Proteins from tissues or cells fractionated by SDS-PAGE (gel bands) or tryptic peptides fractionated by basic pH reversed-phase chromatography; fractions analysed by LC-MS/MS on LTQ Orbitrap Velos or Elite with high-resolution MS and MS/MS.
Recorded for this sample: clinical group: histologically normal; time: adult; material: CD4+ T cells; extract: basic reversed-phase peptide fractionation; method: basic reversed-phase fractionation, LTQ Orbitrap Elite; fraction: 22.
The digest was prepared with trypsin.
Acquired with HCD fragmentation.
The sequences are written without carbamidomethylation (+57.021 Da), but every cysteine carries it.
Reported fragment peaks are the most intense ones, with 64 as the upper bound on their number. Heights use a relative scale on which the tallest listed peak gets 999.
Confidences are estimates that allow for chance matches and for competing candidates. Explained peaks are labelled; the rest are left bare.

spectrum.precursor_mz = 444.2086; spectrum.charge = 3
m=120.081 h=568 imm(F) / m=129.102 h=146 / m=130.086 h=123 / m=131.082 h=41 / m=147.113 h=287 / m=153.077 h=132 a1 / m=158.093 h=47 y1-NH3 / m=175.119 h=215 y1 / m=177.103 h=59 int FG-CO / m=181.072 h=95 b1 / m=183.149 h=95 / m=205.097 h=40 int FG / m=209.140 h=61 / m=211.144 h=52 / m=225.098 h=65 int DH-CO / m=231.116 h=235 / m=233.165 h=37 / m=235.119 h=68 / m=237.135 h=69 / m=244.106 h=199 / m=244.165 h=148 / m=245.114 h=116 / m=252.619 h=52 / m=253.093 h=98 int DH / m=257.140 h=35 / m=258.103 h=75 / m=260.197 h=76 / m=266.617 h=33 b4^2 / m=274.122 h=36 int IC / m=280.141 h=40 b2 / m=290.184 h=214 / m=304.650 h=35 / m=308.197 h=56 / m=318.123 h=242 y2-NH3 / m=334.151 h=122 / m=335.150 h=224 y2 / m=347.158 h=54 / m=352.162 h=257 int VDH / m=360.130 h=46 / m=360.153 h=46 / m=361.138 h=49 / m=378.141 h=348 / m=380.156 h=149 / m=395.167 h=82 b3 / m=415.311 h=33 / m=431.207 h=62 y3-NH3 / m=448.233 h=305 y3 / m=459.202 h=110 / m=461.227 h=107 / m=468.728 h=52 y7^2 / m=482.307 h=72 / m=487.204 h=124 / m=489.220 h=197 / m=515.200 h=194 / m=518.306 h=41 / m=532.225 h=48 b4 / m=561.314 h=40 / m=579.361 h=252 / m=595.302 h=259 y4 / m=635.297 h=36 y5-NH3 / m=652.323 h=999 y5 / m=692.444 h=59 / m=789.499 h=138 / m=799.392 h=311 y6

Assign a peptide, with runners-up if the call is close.
[+43.0058]-HVDHFGFICR
Confidence: high

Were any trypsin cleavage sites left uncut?
Zero missed sites.